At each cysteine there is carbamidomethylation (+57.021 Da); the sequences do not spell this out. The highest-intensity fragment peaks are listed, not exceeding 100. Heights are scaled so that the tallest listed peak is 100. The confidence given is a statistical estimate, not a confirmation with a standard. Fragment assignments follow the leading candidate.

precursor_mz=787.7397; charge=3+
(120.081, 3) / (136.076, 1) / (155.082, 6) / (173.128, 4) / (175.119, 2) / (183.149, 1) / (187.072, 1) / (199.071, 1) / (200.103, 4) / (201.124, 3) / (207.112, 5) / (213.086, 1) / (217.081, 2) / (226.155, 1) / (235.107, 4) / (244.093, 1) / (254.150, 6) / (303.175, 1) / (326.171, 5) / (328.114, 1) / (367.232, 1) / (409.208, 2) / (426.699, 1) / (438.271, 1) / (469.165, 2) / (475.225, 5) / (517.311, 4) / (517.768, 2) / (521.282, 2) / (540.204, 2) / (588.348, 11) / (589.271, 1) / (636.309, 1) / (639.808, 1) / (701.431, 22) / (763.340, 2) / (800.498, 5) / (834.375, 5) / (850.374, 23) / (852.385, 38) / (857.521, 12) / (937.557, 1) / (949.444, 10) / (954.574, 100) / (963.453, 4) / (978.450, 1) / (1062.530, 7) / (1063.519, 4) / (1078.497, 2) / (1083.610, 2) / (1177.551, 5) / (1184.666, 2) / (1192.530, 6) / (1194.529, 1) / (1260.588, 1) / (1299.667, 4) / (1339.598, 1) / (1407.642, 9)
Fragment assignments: 175.119 (y1 +R); 303.175 (y2 +Q); 517.311 (y4 +TL); 588.348 (y5 +A); 701.431 (y6 +L); 800.498 (y7 +V); 857.521 (y8 +G); 954.574 (y9 +P); 1083.610 (y10 +E); 1184.666 (y11 +T); 200.103 (b2 +AQ); 521.282 (b5 +IAH); 636.309 (b6 +D); 852.385 (b8 +TD); 426.699 (b8^2); 949.444 (b9 +P); 475.225 (b9^2); 1062.530 (b10 +I); 1177.551 (b11 +D); 589.271 (b11^2); 639.808 (b12^2 +T); 1407.642 (b13 +E); 937.557 (y9-NH3); 834.375 (b8-H2O); 1260.588 (b12-H2O); 155.082 (internal PG); 199.071 (internal DT-H2O); 213.086 (internal DP); 217.081 (internal DT); 254.150 (internal PGV); 326.171 (internal DPI); 367.232 (internal PGVL); 438.271 (internal PGVLA); 469.165 (internal HDTD)
Ranked matches: {"AQIAHDTDPIDTEPGVLATLQR": 0.99}
Calculated mass: 2360.1972 Da; Matched intensity: 78%; Backbone bonds with an ion: 16 of 21; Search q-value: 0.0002; Organism: Trichoplusia ni; Neutral mass: 2360.197 Da; Stretches of unproven order: A1-Q2, I3-H5, T7-D8, T19-L20

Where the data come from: The study's record names Spodoptera frugiperda and Trichoplusia ni. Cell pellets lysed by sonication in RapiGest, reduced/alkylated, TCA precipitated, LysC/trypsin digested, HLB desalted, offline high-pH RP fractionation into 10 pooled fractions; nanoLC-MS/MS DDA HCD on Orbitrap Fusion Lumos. Conditions of this sample: strain: High Five; material: cells; extract: tryptic peptides, high pH reversed-phase prefractionated; method: MaxQuant Andromeda peak list, HCD FTMS. The enzyme used for digestion was trypsin. The peak lists were processed by MaxQuant, which moves fragments of known charge to their 1+ m/z.